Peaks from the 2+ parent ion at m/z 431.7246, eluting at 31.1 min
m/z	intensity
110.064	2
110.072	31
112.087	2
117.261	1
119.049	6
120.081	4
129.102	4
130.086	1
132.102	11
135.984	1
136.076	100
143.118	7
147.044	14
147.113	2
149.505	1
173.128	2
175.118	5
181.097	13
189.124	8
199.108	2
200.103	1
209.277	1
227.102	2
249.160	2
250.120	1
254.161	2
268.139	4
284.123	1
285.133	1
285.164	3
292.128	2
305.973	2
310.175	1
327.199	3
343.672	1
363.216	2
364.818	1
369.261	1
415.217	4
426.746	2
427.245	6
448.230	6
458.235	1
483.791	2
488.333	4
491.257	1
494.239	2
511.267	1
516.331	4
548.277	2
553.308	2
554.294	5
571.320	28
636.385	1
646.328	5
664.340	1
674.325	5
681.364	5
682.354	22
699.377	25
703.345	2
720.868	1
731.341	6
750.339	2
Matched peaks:
132.102 → y1+ +L
189.124 → y2+ +G
415.217 → y4+ +PE
571.320 → y5+ +R
699.377 → y6+ +Q
292.128 → b2+ +YQ
448.230 → b3+ +R
674.325 → b5+ +PE
731.341 → b6+ +G
553.308 → y5-H2O+
554.294 → y5-NH3+
681.364 → y6-H2O+
682.354 → y6-NH3+
646.328 → a5+
199.108 → int. PE-CO
227.102 → int. PE
254.161 → int. RP
284.123 → int. PEG
285.164 → int. QR
112.087 → Imm-R-NH3
136.076 → Imm-Y
Peptide call: YQRPEGL - secure
Mods: none
Monoisotopic mass: 861.4345 Da
Precursor mass error: +0.2 ppm
Intensity explained: 63%
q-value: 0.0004
Organism: Homo sapiens

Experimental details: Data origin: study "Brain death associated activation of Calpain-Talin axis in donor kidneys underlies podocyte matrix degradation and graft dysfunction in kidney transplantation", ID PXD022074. Sample from Homo sapiens. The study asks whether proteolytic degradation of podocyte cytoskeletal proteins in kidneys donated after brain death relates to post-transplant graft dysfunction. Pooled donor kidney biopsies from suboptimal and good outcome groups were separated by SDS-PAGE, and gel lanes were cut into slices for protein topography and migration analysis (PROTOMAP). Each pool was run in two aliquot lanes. Conditions of this sample: run type: fraction series; material: kidney cortex biopsy, pooled; fraction: gel slice 16. The digest was prepared with trypsin. The experiment used Q Exactive HF as its mass spectrometer.